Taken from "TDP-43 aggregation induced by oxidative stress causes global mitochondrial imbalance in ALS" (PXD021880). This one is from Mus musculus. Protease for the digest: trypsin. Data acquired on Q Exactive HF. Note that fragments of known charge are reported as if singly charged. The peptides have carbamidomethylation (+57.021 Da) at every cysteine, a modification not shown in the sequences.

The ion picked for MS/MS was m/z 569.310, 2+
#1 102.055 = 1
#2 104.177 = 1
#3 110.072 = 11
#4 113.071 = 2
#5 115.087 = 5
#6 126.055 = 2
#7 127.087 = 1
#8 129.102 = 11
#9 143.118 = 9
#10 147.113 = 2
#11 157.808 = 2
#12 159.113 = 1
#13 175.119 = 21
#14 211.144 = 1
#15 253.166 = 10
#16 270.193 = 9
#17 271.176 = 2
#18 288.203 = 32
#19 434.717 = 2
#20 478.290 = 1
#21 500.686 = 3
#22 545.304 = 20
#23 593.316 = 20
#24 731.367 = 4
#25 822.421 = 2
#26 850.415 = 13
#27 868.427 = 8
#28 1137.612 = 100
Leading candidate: LRHADQEIR (confidence 99%)
Modifications: none
Monoisotopic mass: 1136.6051 Da
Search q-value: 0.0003
Labelled peaks: 175.12 [y(1)]; 288.20 [y(2)]; 545.30 [y(4)]; 731.37 [y(6)]; 868.43 [y(7)]; 434.72 [y(7) 2+]; 270.19 [b(2)]; 478.29 [b(4)]; 593.32 [b(5)]; 850.42 [b(7)]; 271.18 [y(2)-NH3]; 253.17 [b(2)-NH3]; 822.42 [a(7)]; 1137.61 [precursor]; 102.06 [Imm-E]; 110.07 [Imm-H]